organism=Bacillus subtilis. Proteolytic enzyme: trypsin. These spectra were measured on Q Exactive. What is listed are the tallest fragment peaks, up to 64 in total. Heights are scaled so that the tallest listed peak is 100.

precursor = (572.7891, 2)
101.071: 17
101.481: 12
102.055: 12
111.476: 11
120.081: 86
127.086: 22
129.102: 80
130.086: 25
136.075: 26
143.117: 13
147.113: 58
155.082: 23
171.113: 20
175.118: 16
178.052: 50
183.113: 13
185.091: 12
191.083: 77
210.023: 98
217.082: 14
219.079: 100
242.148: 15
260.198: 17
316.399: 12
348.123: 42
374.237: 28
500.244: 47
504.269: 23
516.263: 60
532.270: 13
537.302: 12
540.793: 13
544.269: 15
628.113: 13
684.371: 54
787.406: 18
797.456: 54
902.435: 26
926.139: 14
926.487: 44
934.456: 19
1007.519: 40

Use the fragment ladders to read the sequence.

For precursor m/z 572.7891 and charge 2+: neutral mass 1143.564 Da.

y series (read from the C-terminus; start 19.018, water plus a proton):
y1 147.113: +128.095 = K
y2 260.198: +113.085 = L/I
y3 374.237: +114.039 = N
y4 537.302: +163.065 = Y
y5 684.371: +147.069 = F
y6 797.456: +113.085 = L/I
y7 926.487: +129.031 = E
Delta mass, final y ion to intact peptide (MH+): 218.08 = a gap, perhaps A + M(+15.99), or M + S

The b series goes from the N-terminus, and its starting value is a proton (1.007):
b2 219.079: +218.072 = a gap, perhaps A + M(+15.99), or M + S
b3 348.123: +129.044 = E

These steps get as far as [218.072 Da]ELFYNLK, leaving the gaps open. Each L may be isoleucine.

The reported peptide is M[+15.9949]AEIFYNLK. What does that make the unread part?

M[+15.9949]A weighs 218.073, for the gap of 218.072.
Peptide mass: 1143.563 Da (calculated).

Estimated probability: 99%
Labelled peaks: 147.11 y_1 +K, 260.20 y_2 +L, 374.24 y_3 +N, 537.30 y_4 +Y, 684.37 y_5 +F, 797.46 y_6 +I, 926.49 y_7 +E, 219.08 b_2 +M[+15.9949]A, 348.12 b_3 +E, 129.10 y_1-H2O, 130.09 y_1-NH3, 155.08 b_2-CH4SO, 191.08 a_2, 540.79 prec-CH4SO²⁺, 102.06 immonium E, 120.08 immonium F, 136.08 immonium Y